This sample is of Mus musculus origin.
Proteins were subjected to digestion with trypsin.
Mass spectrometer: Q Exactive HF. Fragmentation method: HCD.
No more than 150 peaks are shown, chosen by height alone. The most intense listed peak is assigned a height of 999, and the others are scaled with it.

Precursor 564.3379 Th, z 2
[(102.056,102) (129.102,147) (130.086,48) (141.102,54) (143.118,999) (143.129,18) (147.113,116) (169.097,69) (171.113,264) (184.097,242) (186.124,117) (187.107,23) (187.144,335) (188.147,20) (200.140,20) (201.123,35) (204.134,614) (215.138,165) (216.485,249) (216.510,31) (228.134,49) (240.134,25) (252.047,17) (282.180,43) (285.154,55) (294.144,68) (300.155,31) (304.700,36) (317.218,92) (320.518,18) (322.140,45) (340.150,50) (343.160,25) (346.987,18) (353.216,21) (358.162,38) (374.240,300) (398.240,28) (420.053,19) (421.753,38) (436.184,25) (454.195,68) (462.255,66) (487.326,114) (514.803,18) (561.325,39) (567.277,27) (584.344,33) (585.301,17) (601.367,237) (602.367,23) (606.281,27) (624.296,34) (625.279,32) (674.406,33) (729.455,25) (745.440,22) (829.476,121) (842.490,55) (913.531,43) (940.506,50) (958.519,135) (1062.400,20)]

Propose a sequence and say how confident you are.
TIAPALVSK[Succinyl]K (99%)

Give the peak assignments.
147.113 → y1
462.255 → y3
561.325 → y4
674.406 → y5
745.440 → y6
842.490 → y7
421.753 → y7²⁺
913.531 → y8
215.138 → b2
129.102 → y1-H2O
130.086 → y1-NH3
187.144 → a2
188.147 → a2 M+1